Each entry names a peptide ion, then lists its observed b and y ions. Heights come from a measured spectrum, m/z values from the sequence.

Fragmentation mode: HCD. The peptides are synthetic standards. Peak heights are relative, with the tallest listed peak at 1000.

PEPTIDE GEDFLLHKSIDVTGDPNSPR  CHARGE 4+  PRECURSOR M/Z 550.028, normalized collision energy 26
BEGIN PEAKS
175.119 = 51 <y1>
187.071 = 156 <b2>
272.172 = 101 <y2>
285.653 = 1000 <y5²⁺>
302.098 = 51 <b3>
343.167 = 20 <y6²⁺>
359.204 = 259 <y3>
449.167 = 18 <b4>
473.247 = 225 <y4>
485.921 = 21 <b13³⁺>
543.270 = 68 <b15³⁺>
562.251 = 38 <b5>
570.299 = 424 <y5>
628.320 = 103 <b11²⁺>
642.646 = 18 <b18³⁺>
671.013 = 26 <y18³⁺>
677.854 = 181 <b12²⁺>
728.378 = 112 <b13²⁺>
742.348 = 74 <y7>
756.888 = 86 <b14²⁺>
814.402 = 746 <b15²⁺>
END PEAKS

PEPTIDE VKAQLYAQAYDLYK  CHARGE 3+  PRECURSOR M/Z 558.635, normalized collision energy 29
BEGIN PEAKS
147.113 = 169 <y1>
228.171 = 89 <b2>
270.679 = 19 <b5²⁺>
299.208 = 35 <b3>
310.176 = 324 <y2>
351.179 = 45 <y5²⁺>
352.211 = 38 <b6²⁺>
387.729 = 58 <b7²⁺>
423.260 = 232 <y3>
427.266 = 86 <b4>
450.727 = 12 <y7²⁺>
451.758 = 38 <b8²⁺>
487.277 = 17 <b9²⁺>
538.287 = 368 <y4>
540.350 = 383 <b5>
701.350 = 615 <y5>
703.414 = 317 <b6>
772.388 = 1000 <y6>
774.451 = 256 <b7>
787.914 = 22 <y13²⁺>
900.446 = 284 <y7>
902.509 = 112 <b8>
971.483 = 313 <y8>
1134.547 = 20 <y9>
END PEAKS

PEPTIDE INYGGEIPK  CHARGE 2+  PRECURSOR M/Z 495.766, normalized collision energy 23
BEGIN PEAKS
147.113 = 22 <y1>
228.134 = 683 <b2>
244.166 = 293 <y2>
357.250 = 34 <y3>
382.203 = 65 <y7²⁺>
391.198 = 96 <b3>
439.224 = 63 <y8²⁺>
448.219 = 13 <b4>
486.292 = 12 <y4>
505.241 = 2 <b5>
543.314 = 107 <y5>
600.335 = 434 <y6>
634.283 = 31 <b6>
747.367 = 33 <b7>
763.398 = 1000 <y7>
844.420 = 3 <b8>
877.441 = 360 <y8>
END PEAKS